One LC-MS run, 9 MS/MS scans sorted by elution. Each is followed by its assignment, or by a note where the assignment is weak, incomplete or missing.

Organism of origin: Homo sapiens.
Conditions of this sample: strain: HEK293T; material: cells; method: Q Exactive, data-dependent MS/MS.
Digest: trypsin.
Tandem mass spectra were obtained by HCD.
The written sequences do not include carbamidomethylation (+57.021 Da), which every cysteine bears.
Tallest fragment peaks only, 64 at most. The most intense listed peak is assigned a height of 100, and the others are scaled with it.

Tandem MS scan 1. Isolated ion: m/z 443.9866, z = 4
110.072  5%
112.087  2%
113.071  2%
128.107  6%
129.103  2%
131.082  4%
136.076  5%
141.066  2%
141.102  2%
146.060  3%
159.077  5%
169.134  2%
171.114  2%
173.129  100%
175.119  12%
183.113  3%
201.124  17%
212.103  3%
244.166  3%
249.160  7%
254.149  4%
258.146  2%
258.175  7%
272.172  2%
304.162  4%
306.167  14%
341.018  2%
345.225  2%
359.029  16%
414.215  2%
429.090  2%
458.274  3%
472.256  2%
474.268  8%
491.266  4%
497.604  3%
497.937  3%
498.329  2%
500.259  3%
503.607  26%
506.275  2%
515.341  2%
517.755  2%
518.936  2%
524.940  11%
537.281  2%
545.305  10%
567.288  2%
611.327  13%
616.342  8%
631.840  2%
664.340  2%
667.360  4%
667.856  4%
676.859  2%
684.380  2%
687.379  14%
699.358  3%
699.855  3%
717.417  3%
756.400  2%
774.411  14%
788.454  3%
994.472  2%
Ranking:
  SIGTANRPM(ox)GAGEALRR | 90%
Mods: oxidation on M9; Mass error: +3.5 ppm; Bond coverage: 5 of 16; Neutral mass: 1771.917 Da
Marked peaks:
| m/z | ion |
|---|---|
| 112.09 | R-NH3 immonium |
| 173.13 | a2 |
| 175.12 | y1 |
| 183.11 | b2-H2O |
| 201.12 | b2 |
| 258.15 | b3 |
| 258.18 | y4++ |
| 515.34 | y4 |
| 524.94 | y15+++ |
| 537.28 | y10++ |
| 684.38 | y6-NH3 |
| 699.36 | y13-NH3++ |
| 699.86 | y13-NH3++ iso1 |

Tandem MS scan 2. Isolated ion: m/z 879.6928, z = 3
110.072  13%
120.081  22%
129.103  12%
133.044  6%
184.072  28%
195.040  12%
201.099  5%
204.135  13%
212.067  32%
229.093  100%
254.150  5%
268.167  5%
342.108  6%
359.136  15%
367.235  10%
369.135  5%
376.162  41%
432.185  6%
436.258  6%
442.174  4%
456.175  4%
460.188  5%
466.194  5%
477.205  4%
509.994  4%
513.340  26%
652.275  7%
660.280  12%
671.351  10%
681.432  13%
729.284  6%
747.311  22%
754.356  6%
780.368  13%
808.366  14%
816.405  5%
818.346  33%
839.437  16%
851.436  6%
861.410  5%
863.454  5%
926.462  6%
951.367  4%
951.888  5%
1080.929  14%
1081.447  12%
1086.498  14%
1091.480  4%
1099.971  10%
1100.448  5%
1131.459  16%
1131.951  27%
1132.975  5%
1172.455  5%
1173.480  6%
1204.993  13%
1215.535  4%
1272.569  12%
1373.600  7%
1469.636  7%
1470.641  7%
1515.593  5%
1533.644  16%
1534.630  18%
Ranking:
  NNFTCVACHPTEDCIASGHM(ox)DGK | 99%
Mods: oxidation on M20; Mass error: +2.0 ppm; Bond coverage: 9 of 22; Neutral mass: 2636.057 Da
Marked peaks:
| m/z | ion |
|---|---|
| 110.07 | H immonium |
| 120.08 | F immonium |
| 129.10 | y1-H2O |
| 133.04 | C(cam) immonium |
| 201.10 | a2 |
| 204.14 | y2 |
| 212.07 | b2-NH3 |
| 229.09 | b2 |
| 359.14 | b3-NH3 |
| 369.14 | internal-ACH |
| 376.16 | b3 |
| 460.19 | b4-NH3 |
| 466.19 | y4 |
| 477.21 | b4 |
| 660.28 | y6 |
| 747.31 | y7 |
| 818.35 | y8 |
| 1080.93 | y19++ |
| 1131.46 | y20++ |
| 1131.95 | y20++ iso1 |
| 1204.99 | y21++ |
| 1469.64 | y14-CH4SO |
| 1470.64 | y14-CH4SO iso1 |
| 1533.64 | y14 |

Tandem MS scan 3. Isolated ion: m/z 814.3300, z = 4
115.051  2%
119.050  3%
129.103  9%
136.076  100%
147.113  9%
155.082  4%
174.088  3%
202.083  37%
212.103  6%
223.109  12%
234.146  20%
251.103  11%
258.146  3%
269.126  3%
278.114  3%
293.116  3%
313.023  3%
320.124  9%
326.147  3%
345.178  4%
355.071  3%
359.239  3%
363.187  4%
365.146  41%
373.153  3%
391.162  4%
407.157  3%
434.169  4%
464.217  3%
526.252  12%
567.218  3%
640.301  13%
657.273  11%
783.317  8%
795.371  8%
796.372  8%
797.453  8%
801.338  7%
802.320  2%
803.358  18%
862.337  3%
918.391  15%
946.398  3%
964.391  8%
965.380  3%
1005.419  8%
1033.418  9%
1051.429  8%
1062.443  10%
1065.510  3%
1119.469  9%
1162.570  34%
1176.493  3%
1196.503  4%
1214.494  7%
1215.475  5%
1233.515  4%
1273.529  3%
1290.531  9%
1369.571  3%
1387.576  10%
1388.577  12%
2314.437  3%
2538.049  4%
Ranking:
  GYNHGQGSYSYSN(deam)SYNSPGGGGGSDYNYESK | 45%
  GYNHGQGSYSYSNSYN(deam)SPGGGGGSDYNYESK | 45%
  GYNHGQGSYSYSNSYNSPGGGGGSDYNYESK isolated at M+1 | 5%
Neutral mass: 3253.291 Da
Marked peaks, taking the likeliest candidate:
| m/z | ion |
|---|---|
| 115.05 | internal-GG |
| 129.10 | y1-H2O |
| 136.08 | Y immonium |
| 147.11 | y1 |
| 155.08 | internal-PG |
| 174.09 | internal-NS-CO |
| 202.08 | internal-NS |
| 212.10 | internal-PGG |
| 223.11 | internal-SY-CO |
| 234.15 | y2 |
| 251.10 | internal-SY |
| 269.13 | internal-PGGG |
| 278.11 | internal-YN |
| 293.12 | internal-YE |
| 326.15 | internal-PGGGG |
| 345.18 | y3-H2O |
| 363.19 | y3 |
| 365.15 | internal-SYN |
| 407.16 | internal-NYE |
| 526.25 | y4 |
| 640.30 | y5 |
| 657.27 | b6 |
| 783.32 | b8-H2O |
| 801.34 | b8 |
| 803.36 | y6 |
| 918.39 | y7 |
| 946.40 | b9-H2O |
| 964.39 | b9 |
| 1005.42 | y8 |
| 1033.42 | b10-H2O |
| 1051.43 | b10 |
| 1062.44 | y9 |
| 1119.47 | y10 |
| 1176.49 | y11 |
| 1214.49 | b11 |
| 1215.48 | y12-H2O |
| 1233.52 | y12 |
| 1290.53 | y13 |
| 1369.57 | y14-H2O |
| 1387.58 | y14 |
| 1388.58 | y14 iso1 |

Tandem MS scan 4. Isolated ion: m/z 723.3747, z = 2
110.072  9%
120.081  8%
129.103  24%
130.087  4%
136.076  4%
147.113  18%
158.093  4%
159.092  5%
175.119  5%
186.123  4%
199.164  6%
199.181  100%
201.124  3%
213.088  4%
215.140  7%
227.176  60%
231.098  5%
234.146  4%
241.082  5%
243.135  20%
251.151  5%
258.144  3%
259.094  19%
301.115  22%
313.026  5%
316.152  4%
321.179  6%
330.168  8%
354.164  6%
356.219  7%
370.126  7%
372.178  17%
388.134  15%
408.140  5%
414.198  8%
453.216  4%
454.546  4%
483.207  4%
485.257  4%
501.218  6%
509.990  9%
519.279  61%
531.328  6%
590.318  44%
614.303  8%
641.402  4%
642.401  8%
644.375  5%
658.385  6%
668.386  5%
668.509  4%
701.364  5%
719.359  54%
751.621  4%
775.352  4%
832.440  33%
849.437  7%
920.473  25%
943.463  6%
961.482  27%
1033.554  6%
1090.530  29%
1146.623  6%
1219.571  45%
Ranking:
  LLEEEIQ(deam)APTSSK | 99%
Mods: deamidation on Q7; Mass error: +3.6 ppm; Bond coverage: 10 of 12; Neutral mass: 1444.735 Da
Marked peaks:
| m/z | ion |
|---|---|
| 129.10 | y1-H2O |
| 130.09 | y1-NH3 |
| 147.11 | y1 |
| 199.18 | a2 |
| 215.14 | internal-LE-CO |
| 227.18 | b2 |
| 231.10 | internal-EE-CO |
| 234.15 | y2 |
| 241.08 | internal-EE-H2O |
| 243.14 | internal-LE |
| 259.09 | internal-EE |
| 321.18 | y3 |
| 354.16 | internal-LEE-H2O |
| 356.22 | b3 |
| 370.13 | internal-EEE-H2O |
| 372.18 | internal-LEE |
| 388.13 | internal-EEE |
| 485.26 | b4 |
| 501.22 | internal-LEEE |
| 519.28 | y5 |
| 590.32 | y6 |
| 614.30 | b5 |
| 719.36 | y7 |
| 832.44 | y8 |
| 943.46 | y9-H2O |
| 961.48 | y9 |
| 1090.53 | y10 |
| 1219.57 | y11 |

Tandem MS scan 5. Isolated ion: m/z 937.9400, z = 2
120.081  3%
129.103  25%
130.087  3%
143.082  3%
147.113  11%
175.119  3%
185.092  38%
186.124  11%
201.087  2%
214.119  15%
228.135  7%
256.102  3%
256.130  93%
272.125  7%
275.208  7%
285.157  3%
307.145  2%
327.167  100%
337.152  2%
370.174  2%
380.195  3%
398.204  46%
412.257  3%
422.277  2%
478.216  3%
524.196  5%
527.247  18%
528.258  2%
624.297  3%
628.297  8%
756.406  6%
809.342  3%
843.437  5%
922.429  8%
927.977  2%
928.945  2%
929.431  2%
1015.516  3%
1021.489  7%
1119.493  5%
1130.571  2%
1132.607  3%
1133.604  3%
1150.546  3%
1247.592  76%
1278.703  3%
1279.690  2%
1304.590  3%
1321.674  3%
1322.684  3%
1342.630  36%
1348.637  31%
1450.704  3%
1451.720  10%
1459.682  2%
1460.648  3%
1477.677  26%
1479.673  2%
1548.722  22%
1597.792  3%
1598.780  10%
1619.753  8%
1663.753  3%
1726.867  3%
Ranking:
  (ac)-AAAAAETPEVLRECGCK | 99%
Mods: acetylation on the N-terminus; Mass error: -0.4 ppm; Bond coverage: 13 of 16; Neutral mass: 1873.865 Da
Marked peaks:
| m/z | ion |
|---|---|
| 129.10 | y1-H2O |
| 130.09 | y1-NH3 |
| 143.08 | internal-AA |
| 147.11 | y1 |
| 185.09 | b2 |
| 201.09 | internal-AE |
| 214.12 | internal-AAA |
| 228.14 | a3 |
| 256.13 | b3 |
| 272.13 | internal-AAE |
| 285.16 | internal-AAAA |
| 307.15 | y2 |
| 327.17 | b4 |
| 380.20 | b5-H2O |
| 398.20 | b5 |
| 524.20 | y4 |
| 527.25 | b6 |
| 624.30 | y10++ |
| 628.30 | b7 |
| 809.34 | y6 |
| 922.43 | y7 |
| 928.95 | precursor-H2O++ |
| 929.43 | precursor-NH3++ |
| 1021.49 | y8 |
| 1150.55 | y9 |
| 1247.59 | y10 |
| 1348.64 | y11 |
| 1459.68 | y12-H2O |
| 1460.65 | y12-NH3 |
| 1477.68 | y12 |
| 1548.72 | y13 |
| 1619.75 | y14 |

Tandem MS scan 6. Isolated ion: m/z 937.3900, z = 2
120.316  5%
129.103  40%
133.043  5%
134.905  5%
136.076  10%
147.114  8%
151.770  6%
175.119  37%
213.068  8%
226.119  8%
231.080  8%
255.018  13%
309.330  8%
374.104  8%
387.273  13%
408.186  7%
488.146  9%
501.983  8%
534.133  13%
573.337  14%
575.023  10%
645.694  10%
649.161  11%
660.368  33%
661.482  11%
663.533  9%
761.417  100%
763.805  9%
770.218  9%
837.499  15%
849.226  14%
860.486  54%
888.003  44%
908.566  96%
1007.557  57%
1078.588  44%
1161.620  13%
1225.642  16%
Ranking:
  CN(deam)DCNMAFVTSGELVR | 60%
  CNDCN(deam)MAFVTSGELVR | 20%
  CNDCNMAFVTSGELVR isolated at M+1 | 5%
Neutral mass: 1872.765 Da
Marked peaks, taking the likeliest candidate:
| m/z | ion |
|---|---|
| 133.04 | a1 |
| 175.12 | y1 |
| 387.27 | y3 |
| 573.34 | y5 |
| 660.37 | y6 |
| 761.42 | y7 |
| 849.23 | b7-H2O |
| 860.49 | y8 |
| 1007.56 | y9 |
| 1078.59 | y10 |

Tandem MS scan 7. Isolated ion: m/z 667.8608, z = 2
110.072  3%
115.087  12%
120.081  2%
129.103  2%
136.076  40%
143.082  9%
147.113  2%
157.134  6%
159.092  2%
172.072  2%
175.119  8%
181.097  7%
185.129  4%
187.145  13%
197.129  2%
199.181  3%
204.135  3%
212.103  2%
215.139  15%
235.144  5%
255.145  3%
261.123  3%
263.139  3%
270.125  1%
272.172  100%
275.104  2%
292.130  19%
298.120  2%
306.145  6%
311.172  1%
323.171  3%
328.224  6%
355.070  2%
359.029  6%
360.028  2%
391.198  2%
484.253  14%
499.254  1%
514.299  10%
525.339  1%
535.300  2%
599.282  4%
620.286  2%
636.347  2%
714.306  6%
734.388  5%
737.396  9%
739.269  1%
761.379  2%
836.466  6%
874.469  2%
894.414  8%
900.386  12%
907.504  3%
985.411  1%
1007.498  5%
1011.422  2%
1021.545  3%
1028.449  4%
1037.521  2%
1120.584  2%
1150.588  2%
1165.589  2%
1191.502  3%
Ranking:
  ALQ(deam)NAVTTFVNR | 85%
  ALQN(deam)AVTTFVNR | 5%
Mods: deamidation on Q3; Mass error: +6.0 ppm; Bond coverage: 8 of 11; Neutral mass: 1333.707 Da
Marked peaks, taking the likeliest candidate:
| m/z | ion |
|---|---|
| 120.08 | F immonium |
| 157.13 | a2 |
| 175.12 | y1 |
| 185.13 | b2 |
| 499.25 | b5 |
| 535.30 | y4 |
| 636.35 | y5 |
| 737.40 | y6 |
| 836.47 | y7 |
| 907.50 | y8 |
| 1021.55 | y9 |
| 1150.59 | y10 |

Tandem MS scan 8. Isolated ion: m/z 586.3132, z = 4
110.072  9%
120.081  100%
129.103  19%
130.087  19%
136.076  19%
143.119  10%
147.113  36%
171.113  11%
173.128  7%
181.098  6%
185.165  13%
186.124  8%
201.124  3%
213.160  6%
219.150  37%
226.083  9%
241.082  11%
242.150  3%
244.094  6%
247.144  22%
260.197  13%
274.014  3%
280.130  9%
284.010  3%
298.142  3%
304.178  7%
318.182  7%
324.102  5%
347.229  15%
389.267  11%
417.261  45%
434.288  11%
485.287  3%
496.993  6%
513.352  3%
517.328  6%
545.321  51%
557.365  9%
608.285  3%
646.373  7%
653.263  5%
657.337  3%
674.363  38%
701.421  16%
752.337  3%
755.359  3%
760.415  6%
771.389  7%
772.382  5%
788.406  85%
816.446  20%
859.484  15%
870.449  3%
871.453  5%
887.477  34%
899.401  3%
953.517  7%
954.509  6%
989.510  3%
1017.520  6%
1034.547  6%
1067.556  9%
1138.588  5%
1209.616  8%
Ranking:
  RFIQENVFVAANHN(deam)GSPLSIK | 99%
Mods: deamidation on N14; Mass error: +2.5 ppm; Bond coverage: 16 of 20; Neutral mass: 2341.224 Da
Marked peaks:
| m/z | ion |
|---|---|
| 110.07 | H immonium |
| 120.08 | F immonium |
| 129.10 | y1-H2O |
| 130.09 | y1-NH3 |
| 143.12 | internal-VA-CO |
| 147.11 | y1 |
| 171.11 | internal-VA |
| 173.13 | internal-LS-CO |
| 201.12 | internal-LS |
| 219.15 | internal-VF-CO |
| 226.08 | internal-EN-H2O |
| 242.15 | internal-IQ |
| 244.09 | internal-EN |
| 247.14 | internal-VF |
| 260.20 | y2 |
| 304.18 | b2 |
| 318.18 | internal-FVA |
| 347.23 | y3 |
| 389.27 | a3 |
| 417.26 | b3 |
| 517.33 | a4 |
| 545.32 | b4 |
| 557.37 | y5 |
| 657.34 | b5-NH3 |
| 674.36 | b5 |
| 701.42 | y7 |
| 760.42 | a6 |
| 788.41 | b6 |
| 816.45 | y8 |
| 859.48 | a7 |
| 870.45 | b7-NH3 |
| 887.48 | b7 |
| 989.51 | b18-H2O++ |
| 1017.52 | b8-NH3 |
| 1034.55 | b8 |
| 1067.56 | y10 |
| 1138.59 | y11 |
| 1209.62 | y12 |

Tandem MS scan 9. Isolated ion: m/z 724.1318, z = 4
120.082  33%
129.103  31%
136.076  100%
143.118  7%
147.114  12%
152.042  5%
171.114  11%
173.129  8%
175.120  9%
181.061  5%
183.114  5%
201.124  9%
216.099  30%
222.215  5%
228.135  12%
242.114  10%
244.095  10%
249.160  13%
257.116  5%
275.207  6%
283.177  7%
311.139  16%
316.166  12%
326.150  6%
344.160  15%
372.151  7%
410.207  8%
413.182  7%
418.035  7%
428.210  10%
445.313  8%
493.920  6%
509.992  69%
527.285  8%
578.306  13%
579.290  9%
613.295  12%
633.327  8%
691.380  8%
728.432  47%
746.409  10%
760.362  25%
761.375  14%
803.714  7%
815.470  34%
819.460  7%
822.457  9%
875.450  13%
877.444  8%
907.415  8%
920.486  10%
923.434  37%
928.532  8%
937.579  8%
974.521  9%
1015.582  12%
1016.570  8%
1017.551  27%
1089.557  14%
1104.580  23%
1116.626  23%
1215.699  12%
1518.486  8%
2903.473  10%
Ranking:
  NEQQLFYISQPGSSVVTSLSPGEAVKK | 99%
Mods: none; Mass error: +3.9 ppm; Bond coverage: 14 of 26; Neutral mass: 2892.498 Da
Marked peaks:
| m/z | ion |
|---|---|
| 120.08 | F immonium |
| 129.10 | y1-H2O |
| 136.08 | Y immonium |
| 143.12 | internal-AV-CO |
| 147.11 | y1 |
| 171.11 | internal-AV |
| 173.13 | internal-IS-CO |
| 183.11 | internal-IS-H2O |
| 201.12 | internal-IS |
| 216.10 | a2 |
| 242.11 | internal-PGS |
| 244.10 | b2 |
| 275.21 | y2 |
| 311.14 | internal-FY |
| 344.16 | a3 |
| 372.15 | b3 |
| 445.31 | y4 |
| 527.29 | internal-PGSSVV |
| 613.30 | b5 |
| 728.43 | y7 |
| 760.36 | b6 |
| 815.47 | y8 |
| 920.49 | y19-H2O++ |
| 923.43 | b7 |
| 928.53 | y9 |
| 1015.58 | y10 |
| 1116.63 | y11 |
| 1215.70 | y12 |